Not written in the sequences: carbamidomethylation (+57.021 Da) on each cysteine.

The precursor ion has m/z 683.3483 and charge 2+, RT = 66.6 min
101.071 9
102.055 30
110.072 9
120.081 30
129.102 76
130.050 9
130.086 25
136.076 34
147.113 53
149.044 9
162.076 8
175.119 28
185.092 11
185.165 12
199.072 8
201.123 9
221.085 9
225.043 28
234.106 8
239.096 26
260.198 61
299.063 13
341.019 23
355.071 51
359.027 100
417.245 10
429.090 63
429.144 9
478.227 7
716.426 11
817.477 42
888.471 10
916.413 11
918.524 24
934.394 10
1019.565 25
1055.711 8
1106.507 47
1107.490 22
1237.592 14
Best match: KGYEAEEIADLK
Chance of being right: 0.90
PTMs: none; Theoretical neutral mass: 1364.6824 Da; Backbone bonds with an ion: 4 of 11; Stretches of unproven order: G2-E4, A5-D10
Labelled peaks:
102.055,immonium E
129.102,y1-H2O
130.086,y1-NH3
136.076,immonium Y
147.113,y1
260.198,y2
478.227,b4
888.471,y8
1106.507,b10
1237.592,y11

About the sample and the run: The protease here was trypsin. Which instrument and fragmentation? Q Exactive HF and HCD.